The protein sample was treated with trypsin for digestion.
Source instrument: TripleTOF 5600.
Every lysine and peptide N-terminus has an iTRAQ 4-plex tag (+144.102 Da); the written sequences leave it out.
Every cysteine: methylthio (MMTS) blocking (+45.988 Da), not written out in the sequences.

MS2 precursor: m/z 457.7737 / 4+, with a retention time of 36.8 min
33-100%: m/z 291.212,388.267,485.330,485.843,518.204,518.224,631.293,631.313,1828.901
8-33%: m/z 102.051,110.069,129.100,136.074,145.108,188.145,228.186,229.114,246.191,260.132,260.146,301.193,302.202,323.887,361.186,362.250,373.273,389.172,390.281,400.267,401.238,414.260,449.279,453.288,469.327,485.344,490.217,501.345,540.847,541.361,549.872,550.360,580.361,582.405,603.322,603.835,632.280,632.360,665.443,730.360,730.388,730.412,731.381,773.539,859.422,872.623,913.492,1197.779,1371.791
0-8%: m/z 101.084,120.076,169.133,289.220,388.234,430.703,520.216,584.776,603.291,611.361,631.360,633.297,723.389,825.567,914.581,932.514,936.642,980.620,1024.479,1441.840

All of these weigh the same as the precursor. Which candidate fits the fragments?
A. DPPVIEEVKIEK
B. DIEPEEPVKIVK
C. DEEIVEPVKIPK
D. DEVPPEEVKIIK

C, sequence DEEIVEPVKIPK. How many b and y ions match? 4 for A, 3 for B, 13 for C and 3 for D.

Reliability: very high
Assignments:
ion	m/z
y_1	291.21
y_2	388.27
y_3	501.35
y_4	773.54
y_5	872.62
y_6^2	485.34
y_8	1197.78
b_1	260.13
b_2	389.17
b_3	518.22
b_4	631.31
b_5	730.39
b_6	859.42
y_7-18^2	540.85
a_2	361.19
a_3	490.22
int. PVK	469.33
int. PVKI	582.41
intact tag	145.11